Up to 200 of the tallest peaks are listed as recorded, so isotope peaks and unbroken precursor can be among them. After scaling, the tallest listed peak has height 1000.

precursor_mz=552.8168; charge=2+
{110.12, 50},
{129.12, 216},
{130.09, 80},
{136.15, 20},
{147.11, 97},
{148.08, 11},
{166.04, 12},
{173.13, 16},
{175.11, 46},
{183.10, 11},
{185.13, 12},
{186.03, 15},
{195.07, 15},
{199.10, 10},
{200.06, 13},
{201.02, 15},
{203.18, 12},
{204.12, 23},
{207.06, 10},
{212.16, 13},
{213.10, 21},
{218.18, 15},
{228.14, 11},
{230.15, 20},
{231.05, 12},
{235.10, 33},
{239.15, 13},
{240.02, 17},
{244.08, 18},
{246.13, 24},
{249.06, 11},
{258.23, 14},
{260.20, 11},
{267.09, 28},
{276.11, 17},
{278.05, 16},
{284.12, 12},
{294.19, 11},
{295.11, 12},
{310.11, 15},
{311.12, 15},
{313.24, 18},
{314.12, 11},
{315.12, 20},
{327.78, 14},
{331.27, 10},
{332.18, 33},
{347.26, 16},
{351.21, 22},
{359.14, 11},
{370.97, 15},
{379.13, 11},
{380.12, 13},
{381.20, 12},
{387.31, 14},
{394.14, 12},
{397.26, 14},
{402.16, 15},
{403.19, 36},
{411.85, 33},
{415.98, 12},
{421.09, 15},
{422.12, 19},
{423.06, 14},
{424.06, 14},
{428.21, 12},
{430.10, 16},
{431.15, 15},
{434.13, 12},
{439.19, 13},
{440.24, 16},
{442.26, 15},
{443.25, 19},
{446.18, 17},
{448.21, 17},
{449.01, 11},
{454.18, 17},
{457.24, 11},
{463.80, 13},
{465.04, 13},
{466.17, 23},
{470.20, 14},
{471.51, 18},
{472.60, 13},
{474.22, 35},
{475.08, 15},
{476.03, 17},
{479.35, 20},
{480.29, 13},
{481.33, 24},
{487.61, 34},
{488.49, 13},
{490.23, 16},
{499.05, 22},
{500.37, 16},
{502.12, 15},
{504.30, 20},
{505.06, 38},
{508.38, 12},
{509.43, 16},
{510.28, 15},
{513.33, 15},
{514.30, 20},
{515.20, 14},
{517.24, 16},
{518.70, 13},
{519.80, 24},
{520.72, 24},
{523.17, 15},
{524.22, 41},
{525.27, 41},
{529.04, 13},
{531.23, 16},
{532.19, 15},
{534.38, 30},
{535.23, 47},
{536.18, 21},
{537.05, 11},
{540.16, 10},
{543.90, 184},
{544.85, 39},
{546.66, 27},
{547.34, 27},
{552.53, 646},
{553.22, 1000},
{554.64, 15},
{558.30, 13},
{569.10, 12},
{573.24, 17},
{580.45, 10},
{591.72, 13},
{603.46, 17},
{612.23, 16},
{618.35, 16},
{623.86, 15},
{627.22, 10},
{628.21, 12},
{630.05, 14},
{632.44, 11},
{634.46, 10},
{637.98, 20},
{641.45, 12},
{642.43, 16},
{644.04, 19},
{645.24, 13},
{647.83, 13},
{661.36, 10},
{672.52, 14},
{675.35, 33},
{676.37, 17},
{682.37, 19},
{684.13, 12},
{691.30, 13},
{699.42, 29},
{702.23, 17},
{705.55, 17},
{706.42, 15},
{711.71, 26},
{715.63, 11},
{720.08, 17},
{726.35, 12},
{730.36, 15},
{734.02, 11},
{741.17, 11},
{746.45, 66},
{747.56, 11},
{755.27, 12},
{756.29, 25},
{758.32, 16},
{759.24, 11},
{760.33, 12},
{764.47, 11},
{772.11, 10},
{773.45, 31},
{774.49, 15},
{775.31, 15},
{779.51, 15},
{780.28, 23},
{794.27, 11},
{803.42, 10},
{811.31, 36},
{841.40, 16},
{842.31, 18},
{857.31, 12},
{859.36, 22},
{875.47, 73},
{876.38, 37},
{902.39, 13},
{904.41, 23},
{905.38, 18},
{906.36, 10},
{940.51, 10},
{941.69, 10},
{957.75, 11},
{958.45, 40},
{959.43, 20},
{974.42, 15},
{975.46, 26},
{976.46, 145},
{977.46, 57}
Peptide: KTEAGATVTVK
Probability correct: 99%
Mods: none | Calculated mass: 1103.6186 Da | Mass error: +0.4 ppm | Explained intensity: 21% | Bond coverage: 10 of 10 | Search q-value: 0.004 | Observed mass: 1103.619 Da | Specificity: one end was not made by the enzyme
Fragment matches:
m/z 129.12: y1-H2O
m/z 147.11: y1
m/z 212.16: b2-H2O
m/z 213.10: b2-NH3
m/z 230.15: b2
m/z 246.13: y2
m/z 347.26: y3
m/z 359.14: b3
m/z 446.18: y4
m/z 470.20: b5-NH3
m/z 543.90: precursor-H2O 2+
m/z 547.34: y5
m/z 558.30: b6
m/z 618.35: y6
m/z 675.35: y7
m/z 676.37: y7 isotope
m/z 746.45: y8
m/z 747.56: y8 isotope
m/z 758.32: b8
m/z 841.40: b9-H2O
m/z 859.36: b9
m/z 875.47: y9
m/z 876.38: y9 isotope
m/z 940.51: b10-H2O
m/z 958.45: b10
m/z 959.43: b10 isotope
m/z 976.46: y10
m/z 977.46: y10 isotope

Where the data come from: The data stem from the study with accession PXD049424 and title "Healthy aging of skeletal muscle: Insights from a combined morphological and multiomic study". The sample comes from Homo sapiens. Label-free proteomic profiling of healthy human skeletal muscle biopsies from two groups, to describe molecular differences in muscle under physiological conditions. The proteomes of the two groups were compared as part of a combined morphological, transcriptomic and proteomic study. Recorded for this sample: material: skeletal muscle biopsy; clinical group: healthy (no neuromuscular disorder); extract: whole tissue protein lysate, tryptic digest. Proteolysis: trypsin. Instrument = Orbitrap Fusion Lumos; fragmentation = HCD. Expect fragment mass errors of up to 0.5 m/z.